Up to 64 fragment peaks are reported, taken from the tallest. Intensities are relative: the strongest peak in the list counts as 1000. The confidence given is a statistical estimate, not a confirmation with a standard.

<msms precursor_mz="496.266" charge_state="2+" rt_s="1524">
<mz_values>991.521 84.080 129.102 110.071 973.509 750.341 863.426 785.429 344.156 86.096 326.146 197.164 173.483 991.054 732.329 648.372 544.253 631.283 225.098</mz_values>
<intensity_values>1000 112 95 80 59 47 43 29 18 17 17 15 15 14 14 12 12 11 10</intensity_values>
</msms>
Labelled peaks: 84.080: imm(K-NH3) | 86.096: imm(L/I) | 110.071: imm(H) | 326.146: y3-H2O | 344.156: y3 | 648.372: b6 | 732.329: y7-H2O | 750.341: y7 | 785.429: b7 | 863.426: y8 | 991.521: parent
Matches:
- KLASTFHST (99%)
Modifications: none; Molecular formula: C44H70N12O14; Calculated mass: 990.5134 Da; Intensity explained: 86%; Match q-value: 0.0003; Source protein: Ubiquitin-associated protein 1 (UBAP1, Q9NZ09); Organism: Homo sapiens; Precursor neutral mass: 990.517 Da; Stretches of unproven order: A3-F6, S8-T9

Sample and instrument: This sample is of Homo sapiens origin. Conditions of this sample: run type: fraction series; strain: SK-N-MC expressing HLA-A*02:01; material: cells; health: Ewing sarcoma; treatment: untreated; extract: HLA class I peptides (bb7.2 immunoprecipitation); fraction: 1. The peptides went into the measurement without being digested by a protease. The peptides were measured on Orbitrap Fusion.